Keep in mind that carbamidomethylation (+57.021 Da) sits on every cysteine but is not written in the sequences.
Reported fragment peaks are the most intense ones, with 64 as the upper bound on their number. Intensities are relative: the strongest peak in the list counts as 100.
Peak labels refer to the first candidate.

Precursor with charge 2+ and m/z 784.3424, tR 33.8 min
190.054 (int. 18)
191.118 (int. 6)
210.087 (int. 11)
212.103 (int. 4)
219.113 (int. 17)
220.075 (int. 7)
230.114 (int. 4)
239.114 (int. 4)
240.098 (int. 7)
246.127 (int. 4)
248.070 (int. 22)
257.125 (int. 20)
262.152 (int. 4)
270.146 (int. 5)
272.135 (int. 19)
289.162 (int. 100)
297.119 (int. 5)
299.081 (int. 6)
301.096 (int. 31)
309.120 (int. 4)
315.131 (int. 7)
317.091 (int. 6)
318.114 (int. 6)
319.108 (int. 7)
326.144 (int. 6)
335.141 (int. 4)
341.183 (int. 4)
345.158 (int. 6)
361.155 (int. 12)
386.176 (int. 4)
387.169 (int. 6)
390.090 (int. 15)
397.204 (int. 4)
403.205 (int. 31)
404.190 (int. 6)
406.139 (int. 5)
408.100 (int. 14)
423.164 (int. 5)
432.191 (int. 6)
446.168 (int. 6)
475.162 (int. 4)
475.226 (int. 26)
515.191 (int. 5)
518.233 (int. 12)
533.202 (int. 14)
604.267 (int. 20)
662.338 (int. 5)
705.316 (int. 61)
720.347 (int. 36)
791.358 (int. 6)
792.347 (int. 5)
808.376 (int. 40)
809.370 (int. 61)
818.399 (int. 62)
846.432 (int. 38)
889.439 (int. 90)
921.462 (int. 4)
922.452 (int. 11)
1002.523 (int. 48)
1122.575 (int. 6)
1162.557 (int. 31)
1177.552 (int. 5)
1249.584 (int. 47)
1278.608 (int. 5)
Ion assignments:
220.075 → SC-28 internal
248.070 → SC internal
272.135 → y2-17
289.162 → y2
301.096 → b3-18
319.108 → b3
345.158 → CLA internal
361.155 → SCL internal
386.176 → y3-18
390.090 → CSC-18 internal
404.190 → y3
406.139 → b4
408.100 → CSC internal
432.191 → SCLA internal
475.226 → y4
604.267 → y5
705.316 → y6
818.399 → y7
889.439 → y8
1002.523 → y9
1162.557 → y10
1249.584 → y11
Interpretation: ASCSCLALTEADNR
Estimated confidence: 0.99
Molecular formula: C60H102N20O25S2 | Precursor error: -4.1 ppm | Bond coverage: 10 of 13 | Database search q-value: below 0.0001 | Taxon: Leishmania mexicana | Neutral mass: 1566.670 Da

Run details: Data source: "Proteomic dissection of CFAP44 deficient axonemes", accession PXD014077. Biological source: Leishmania mexicana MHOM/GT/2001/U1103. Sample conditions: strain: MHOM/GT/2001/U1103 Cas9 T7; material: flagellar skeletons (axonemes) of promastigotes; genotype: parental (Cas9 T7); extract: detergent- and salt-insoluble flagellar skeleton fraction. Protease used: trypsin. Instrument and fragmentation method: Q Exactive, HCD.